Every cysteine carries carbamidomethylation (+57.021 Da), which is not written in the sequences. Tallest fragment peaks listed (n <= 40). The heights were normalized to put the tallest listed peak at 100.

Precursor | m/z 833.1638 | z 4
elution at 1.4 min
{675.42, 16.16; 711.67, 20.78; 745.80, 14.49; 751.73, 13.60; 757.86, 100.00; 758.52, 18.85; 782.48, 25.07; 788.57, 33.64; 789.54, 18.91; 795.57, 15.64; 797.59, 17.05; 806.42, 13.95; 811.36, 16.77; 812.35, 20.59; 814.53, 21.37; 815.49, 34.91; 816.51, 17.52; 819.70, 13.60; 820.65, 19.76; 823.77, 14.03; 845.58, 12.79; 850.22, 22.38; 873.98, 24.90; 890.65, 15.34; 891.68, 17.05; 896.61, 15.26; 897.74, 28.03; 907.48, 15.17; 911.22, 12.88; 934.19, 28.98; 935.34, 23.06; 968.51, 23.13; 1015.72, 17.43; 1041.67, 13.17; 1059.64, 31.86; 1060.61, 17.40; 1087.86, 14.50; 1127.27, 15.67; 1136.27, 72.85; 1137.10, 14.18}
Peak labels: 890.65 -> y17^2+ | 934.19 -> y18^2+ | 1015.72 -> y19^2+ | 1087.86 -> y21^2+ | 1136.27 -> y22^2+ | 757.86 -> y22^3+ | 782.48 -> b9 | 896.61 -> b11 | 1059.64 -> b12 | 1041.67 -> b12-H2O | 1060.61 -> b12 isotope
Best hit: ASLGVVIAAGGYPGSYSTGDEIHGLPLEEVADGK
Confidence in the match: fairly high, 90%
Bonds covered: 7 of 33; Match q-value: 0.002

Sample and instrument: Protease: trypsin. Mass spectrometer: LTQ Orbitrap Velos. Fragments were measured at unit resolution, so match them within 0.5 m/z.